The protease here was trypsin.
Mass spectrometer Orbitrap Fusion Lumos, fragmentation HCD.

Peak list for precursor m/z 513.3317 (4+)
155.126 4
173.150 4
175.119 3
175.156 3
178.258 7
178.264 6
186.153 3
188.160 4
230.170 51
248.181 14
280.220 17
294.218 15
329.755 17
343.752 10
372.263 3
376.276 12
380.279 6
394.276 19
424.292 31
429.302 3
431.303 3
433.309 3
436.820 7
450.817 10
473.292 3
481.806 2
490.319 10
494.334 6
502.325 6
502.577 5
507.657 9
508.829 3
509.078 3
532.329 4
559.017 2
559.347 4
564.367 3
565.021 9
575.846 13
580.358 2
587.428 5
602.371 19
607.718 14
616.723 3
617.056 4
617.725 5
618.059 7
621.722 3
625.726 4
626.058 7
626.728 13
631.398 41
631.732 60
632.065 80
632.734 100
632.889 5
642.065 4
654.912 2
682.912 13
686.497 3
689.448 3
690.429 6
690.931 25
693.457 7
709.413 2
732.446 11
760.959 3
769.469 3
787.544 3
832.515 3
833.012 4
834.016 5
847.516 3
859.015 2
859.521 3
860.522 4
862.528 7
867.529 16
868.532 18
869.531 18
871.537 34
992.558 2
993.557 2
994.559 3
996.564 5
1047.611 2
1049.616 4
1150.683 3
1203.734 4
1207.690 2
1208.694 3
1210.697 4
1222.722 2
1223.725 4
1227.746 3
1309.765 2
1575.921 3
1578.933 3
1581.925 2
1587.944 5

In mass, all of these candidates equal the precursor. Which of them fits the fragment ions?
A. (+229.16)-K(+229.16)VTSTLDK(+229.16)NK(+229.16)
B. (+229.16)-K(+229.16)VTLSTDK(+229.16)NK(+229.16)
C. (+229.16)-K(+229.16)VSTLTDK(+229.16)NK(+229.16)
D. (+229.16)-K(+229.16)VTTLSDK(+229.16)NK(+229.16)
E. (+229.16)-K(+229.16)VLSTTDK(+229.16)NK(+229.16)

Pick B, (+229.16)-K(+229.16)VTLSTDK(+229.16)NK(+229.16). Matched b and y fragment ions: 15 for A, 20 for B, 15 for C, 16 for D and 15 for E.

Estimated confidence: confident
Fragment assignments:
230.17,whole tag
294.22,b1++
343.75,b2++
376.28,y1
394.28,b3++
424.29,y3++
450.82,b4++
473.29,y2-NH3
481.81,y4++
490.32,y2
494.33,b5++
508.83,precursor-H2O++++
509.08,precursor-NH3++++
532.33,y5++
559.02,b9+++
559.35,b9+++ 13C
575.85,y6++
587.43,b1
602.37,b7++
682.91,y8++
686.50,b2
732.45,y9++
787.54,b3
1150.68,y6
1203.73,b7